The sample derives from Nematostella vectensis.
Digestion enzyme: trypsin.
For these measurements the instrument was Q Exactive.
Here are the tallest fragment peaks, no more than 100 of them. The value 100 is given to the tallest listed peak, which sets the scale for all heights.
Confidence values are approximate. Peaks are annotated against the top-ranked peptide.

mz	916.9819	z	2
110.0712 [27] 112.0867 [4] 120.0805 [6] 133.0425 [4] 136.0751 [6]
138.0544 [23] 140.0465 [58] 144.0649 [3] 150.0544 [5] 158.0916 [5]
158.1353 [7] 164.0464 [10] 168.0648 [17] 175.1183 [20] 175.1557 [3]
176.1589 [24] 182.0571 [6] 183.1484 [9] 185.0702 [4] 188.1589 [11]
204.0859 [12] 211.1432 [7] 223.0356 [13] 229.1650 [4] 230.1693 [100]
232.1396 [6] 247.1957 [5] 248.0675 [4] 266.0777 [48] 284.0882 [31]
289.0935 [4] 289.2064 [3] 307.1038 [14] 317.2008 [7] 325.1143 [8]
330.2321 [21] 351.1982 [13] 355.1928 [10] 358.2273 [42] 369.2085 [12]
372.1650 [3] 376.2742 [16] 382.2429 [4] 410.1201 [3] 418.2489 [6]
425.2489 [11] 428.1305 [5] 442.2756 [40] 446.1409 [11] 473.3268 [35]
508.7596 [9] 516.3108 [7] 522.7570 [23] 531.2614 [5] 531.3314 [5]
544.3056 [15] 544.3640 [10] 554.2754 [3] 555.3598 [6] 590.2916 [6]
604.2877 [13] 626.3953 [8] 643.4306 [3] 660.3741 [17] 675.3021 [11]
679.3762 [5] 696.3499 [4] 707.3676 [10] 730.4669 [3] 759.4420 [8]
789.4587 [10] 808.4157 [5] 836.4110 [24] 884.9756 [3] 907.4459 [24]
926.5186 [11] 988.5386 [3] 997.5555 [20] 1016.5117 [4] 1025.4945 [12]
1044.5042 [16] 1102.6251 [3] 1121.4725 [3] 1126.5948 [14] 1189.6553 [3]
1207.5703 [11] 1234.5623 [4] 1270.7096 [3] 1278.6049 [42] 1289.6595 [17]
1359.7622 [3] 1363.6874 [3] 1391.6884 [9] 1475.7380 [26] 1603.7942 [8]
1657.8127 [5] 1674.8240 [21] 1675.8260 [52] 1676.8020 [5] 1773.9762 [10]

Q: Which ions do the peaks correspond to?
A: 175.1183 is y1 +R | 232.1396 is y2 +G | 442.2756 is y4 +PI | 555.3598 is y5 +I | 626.3953 is y6 +A | 789.4587 is y7 +Y | 926.5186 is y8 +H | 997.5555 is y9 +A | 1126.5948 is y10 +E | 1289.6595 is y11 +Y | 1475.7380 is y12 +W | 358.2273 is b1 +(+229.16)-Q | 544.3056 is b2 +W | 707.3676 is b3 +Y | 836.4110 is b4 +E | 907.4459 is b5 +A | 1044.5042 is b6 +H | 522.7570 is b6^2 | 1207.5703 is b7 +Y | 604.2877 is b7^2 | 1278.6049 is b8 +A | 1391.6884 is b9 +I | 696.3499 is b9^2 | 158.0916 is y1-NH3 | 425.2489 is y4-NH3 | 330.2321 is a1 | 516.3108 is a2 | 679.3762 is a3 | 808.4157 is a4 | 1016.5117 is a6 | 1363.6874 is a9 | 372.1650 is int(AHY) | 110.0712 is immonium H | 112.0867 is immonium R-NH3 | 136.0751 is immonium Y | 230.1693 is cleaved tag

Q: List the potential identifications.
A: (+229.16)-QWYEAHYAIPIGR
Assignment confidence: 0.99

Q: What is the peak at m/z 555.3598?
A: The signal at m/z 555.3598 is annotated y5: the last 5 residues (IPIGR), charge 1+.

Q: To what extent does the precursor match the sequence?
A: The m/z calculates to 916.9859, so the error is -4.4 ppm.

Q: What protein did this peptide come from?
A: 40S ribosomal protein S8 (NEMVEDRAFT_v1g195152, A7T0C1), residues 111 to 123.

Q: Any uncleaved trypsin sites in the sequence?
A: No, none.